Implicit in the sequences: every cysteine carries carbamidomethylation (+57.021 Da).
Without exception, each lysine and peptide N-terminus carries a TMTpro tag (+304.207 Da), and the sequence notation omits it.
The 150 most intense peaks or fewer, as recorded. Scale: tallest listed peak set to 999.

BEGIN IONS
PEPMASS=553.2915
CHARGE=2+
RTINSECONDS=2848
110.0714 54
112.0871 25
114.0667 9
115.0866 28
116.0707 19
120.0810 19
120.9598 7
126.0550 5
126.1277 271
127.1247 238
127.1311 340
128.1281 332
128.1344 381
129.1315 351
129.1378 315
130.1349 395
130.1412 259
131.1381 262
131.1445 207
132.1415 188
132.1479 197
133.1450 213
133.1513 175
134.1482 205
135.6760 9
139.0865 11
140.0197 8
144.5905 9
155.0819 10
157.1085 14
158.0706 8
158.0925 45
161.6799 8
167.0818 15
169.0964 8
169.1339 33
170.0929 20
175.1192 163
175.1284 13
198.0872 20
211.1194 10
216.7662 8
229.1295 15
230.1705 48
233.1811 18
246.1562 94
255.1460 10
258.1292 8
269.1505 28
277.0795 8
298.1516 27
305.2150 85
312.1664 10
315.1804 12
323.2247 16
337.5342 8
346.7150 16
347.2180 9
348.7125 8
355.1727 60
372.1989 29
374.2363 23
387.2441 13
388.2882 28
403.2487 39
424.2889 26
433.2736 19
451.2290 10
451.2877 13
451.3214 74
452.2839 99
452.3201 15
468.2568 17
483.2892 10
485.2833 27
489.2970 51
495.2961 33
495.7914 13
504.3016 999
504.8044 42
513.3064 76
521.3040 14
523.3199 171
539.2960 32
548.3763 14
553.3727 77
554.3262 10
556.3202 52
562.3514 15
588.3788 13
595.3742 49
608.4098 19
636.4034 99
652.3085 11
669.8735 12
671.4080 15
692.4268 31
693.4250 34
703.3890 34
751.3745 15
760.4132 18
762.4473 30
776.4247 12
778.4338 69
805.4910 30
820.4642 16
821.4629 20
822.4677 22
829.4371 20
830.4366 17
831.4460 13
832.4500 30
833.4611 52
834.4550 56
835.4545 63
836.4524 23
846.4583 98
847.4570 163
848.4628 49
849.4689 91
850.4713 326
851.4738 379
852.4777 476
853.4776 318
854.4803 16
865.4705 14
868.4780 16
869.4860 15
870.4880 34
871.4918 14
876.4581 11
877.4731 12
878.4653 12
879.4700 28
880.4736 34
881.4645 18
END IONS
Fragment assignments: [(112.09, "imm(R-NH3)"), (120.08, "imm(F)"), (126.13, "reporter ion"), (127.12, "reporter ion"), (127.13, "reporter ion"), (128.13, "reporter ion"), (128.13, "reporter ion"), (129.13, "reporter ion"), (129.14, "reporter ion"), (130.13, "reporter ion"), (130.14, "reporter ion"), (131.14, "reporter ion"), (131.14, "reporter ion"), (132.14, "reporter ion"), (132.15, "reporter ion"), (133.15, "reporter ion"), (133.15, "reporter ion"), (134.15, "reporter ion"), (157.11, "y(1)-H2O"), (158.09, "y(1)-NH3"), (175.12, "y(1)"), (229.13, "y(2)-NH3"), (246.16, "y(2)"), (305.22, "tag ion"), (315.18, "y(3)-H3PO4"), (372.20, "y(4)-H3PO4"), (424.29, "a(1)"), (452.28, "b(1)"), (485.28, "y(5)-H3PO4"), (504.30, "parent-H3PO4++"), (504.80, "parent-H3PO4++ isotope"), (523.32, "b(2)"), (556.32, "y(6)-H3PO4"), (608.41, "a(3)"), (636.40, "b(3)"), (693.43, "b(4)"), (762.45, "b(5)-H3PO4")]
Ranking:
- FAIGS(ph)AR: 0.99
Chemical formula: C40[13C]7H78N11[15N]2O15P; Calculated monoisotopic mass: 1104.5654 Da; Precursor mass error: +2.8 ppm; Explained intensity: 62%; Backbone bonds with an ion: 6 of 6; Protein's organism: Homo sapiens

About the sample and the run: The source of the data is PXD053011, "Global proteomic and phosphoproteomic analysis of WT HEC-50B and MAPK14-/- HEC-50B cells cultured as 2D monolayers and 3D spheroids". This sample is of Homo sapiens origin. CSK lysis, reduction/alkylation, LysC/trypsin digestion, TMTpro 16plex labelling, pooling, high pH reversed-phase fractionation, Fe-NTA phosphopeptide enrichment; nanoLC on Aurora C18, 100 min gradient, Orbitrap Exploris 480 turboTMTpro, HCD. Sample conditions: strain: HEC-50B; material: cells; time: 12 days culture; extract: phosphopeptides (Fe-NTA enrichment); mixed conditions: wild type and MAPK14 knockout, 2D monolayer and 3D spheroid; fraction: 4. For digestion, trypsin was used. Fragmentation: HCD; instrument: Orbitrap Exploris 480.